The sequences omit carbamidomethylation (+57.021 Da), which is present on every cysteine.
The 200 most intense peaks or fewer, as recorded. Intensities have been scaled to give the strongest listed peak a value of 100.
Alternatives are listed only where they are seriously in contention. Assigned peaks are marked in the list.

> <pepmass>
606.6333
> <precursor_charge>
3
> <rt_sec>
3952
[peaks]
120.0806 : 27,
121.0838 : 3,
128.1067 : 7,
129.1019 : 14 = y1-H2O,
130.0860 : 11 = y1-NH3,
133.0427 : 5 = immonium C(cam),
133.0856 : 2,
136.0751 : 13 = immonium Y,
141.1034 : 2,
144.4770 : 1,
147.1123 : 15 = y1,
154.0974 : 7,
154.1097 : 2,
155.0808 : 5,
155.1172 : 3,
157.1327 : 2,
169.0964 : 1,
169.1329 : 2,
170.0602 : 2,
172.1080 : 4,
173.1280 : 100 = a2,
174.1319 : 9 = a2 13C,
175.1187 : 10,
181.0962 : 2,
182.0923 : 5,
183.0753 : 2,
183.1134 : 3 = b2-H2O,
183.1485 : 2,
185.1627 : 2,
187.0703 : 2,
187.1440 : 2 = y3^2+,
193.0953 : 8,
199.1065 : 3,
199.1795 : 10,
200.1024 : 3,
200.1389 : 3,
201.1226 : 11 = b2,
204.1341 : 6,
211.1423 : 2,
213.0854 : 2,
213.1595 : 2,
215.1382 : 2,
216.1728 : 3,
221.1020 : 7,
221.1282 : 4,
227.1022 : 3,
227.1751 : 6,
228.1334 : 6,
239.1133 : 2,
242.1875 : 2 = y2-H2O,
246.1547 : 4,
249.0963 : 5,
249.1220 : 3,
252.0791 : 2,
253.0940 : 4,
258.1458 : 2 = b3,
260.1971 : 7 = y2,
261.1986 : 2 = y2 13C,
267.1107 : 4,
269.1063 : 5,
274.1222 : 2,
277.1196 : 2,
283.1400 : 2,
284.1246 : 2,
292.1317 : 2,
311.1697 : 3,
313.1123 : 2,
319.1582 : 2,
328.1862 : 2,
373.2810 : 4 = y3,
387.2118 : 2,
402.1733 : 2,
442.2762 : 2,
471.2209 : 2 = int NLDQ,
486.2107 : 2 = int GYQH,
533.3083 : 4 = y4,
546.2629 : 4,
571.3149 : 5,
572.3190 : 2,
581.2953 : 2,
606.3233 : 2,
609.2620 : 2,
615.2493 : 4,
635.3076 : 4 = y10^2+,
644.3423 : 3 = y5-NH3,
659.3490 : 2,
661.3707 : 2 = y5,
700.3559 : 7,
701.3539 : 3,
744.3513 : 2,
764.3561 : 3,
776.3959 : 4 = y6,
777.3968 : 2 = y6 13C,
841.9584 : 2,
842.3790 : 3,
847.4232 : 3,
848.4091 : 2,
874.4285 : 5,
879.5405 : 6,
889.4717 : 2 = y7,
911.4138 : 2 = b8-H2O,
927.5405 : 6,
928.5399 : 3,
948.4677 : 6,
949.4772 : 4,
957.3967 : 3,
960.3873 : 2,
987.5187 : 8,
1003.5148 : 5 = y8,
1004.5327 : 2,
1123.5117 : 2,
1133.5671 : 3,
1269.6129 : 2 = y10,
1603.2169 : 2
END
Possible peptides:
1. SLGYQHENLDQCLLK [0.99]
Modified residues: only the fixed ones; Molecular formula: C78H124N22O26S; Calculated mass: 1816.8778 Da; Precursor error: +0.2 ppm; Bonds covered: 11 of 14; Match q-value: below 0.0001; Protein's organism: Proteus mirabilis

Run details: Organisms in this study: Candida albicans and Proteus mirabilis HI4320. Sample details: strain: HI4320; medium: KBM cell culture medium; treatment: none (unconditioned medium); time: 5 h. Digestion enzyme: trypsin. MS instrument: Q Exactive HF.